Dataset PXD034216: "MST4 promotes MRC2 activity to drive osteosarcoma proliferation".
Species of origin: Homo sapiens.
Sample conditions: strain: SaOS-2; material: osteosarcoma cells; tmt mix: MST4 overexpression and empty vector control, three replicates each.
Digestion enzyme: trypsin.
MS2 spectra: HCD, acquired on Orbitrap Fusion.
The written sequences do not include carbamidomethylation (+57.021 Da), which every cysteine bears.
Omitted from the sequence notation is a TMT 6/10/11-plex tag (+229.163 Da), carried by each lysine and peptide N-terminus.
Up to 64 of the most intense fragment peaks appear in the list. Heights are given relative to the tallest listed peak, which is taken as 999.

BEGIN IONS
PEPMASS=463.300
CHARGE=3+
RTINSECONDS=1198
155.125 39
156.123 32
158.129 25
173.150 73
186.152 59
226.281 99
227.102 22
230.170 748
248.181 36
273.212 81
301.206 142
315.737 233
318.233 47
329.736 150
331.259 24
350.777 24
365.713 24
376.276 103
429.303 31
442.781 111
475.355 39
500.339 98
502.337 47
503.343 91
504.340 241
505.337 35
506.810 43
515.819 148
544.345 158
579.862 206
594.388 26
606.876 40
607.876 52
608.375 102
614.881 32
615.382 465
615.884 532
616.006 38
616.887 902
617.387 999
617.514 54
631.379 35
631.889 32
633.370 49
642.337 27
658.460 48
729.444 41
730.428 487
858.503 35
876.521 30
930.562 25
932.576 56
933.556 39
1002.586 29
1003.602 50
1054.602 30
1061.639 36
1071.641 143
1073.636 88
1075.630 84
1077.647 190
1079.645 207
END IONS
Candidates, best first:
1. AKAGEPK (prob. 65%)
Neutral mass: 1386.878 Da
Ion assignments:
  376.28 y1
  730.43 y5
  365.71 y5^2+
  544.35 y6^2+
  301.21 b1
  658.46 b2
  329.74 b2^2+
  506.81 b6^2+
  273.21 a1
  230.17 cleaved tag